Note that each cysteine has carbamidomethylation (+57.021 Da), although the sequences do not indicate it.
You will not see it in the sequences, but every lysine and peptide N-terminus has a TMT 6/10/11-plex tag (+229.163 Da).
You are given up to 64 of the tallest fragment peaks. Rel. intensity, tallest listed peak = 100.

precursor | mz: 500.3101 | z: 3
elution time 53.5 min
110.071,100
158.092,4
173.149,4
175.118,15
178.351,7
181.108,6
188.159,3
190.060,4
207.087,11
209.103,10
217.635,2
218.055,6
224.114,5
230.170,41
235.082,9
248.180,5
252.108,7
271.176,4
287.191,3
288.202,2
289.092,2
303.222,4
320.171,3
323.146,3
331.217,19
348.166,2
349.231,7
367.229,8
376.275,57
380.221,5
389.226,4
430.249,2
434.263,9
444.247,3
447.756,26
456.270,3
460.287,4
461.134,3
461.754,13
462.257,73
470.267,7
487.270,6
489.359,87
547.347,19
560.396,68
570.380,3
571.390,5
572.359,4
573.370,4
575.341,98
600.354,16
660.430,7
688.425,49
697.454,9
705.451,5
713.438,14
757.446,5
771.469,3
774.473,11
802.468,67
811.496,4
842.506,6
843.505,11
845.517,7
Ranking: {"TMLINHALK": "near certain, 99%"}
Formula: C62[13C]8H121N15[15N]2O16S; Mass error: -1.5 ppm; Explained intensity: 77%; Backbone bonds with an ion: 8 of 8; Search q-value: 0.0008; Protein match: Origin recognition complex subunit 4 (ORC4, O43929); Organism: Homo sapiens; Precursor neutral mass: 1497.908 Da
Fragment ions: 376.275 y1; 489.359 y2; 560.396 y3; 697.454 y4; 349.231 y4^2; 811.496 y5; 331.217 b1; 462.257 b2; 575.341 b3; 688.425 b4; 802.468 b5; 470.267 b6^2; 444.247 b2-H2O; 461.754 b6-NH3^2; 303.222 a1; 434.263 a2; 547.347 a3; 660.430 a4; 774.473 a5; 181.108 HA-CO internal; 209.103 HA internal; 224.114 NH-CO internal; 252.108 NH internal; 323.146 NHA internal; 110.071 Imm-H; 230.170 tag ion

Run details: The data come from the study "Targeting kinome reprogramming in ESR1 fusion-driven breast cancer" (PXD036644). Species listed for the study: Homo sapiens and Mus musculus. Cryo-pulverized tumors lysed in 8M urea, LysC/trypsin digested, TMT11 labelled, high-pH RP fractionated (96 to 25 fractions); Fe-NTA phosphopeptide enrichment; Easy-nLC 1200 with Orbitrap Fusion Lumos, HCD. Sample details: material: patient-derived xenograft tumor; clinical group: ER-positive breast cancer; fraction: 04. Protease for the digest: trypsin. Which fragmentation method? HCD.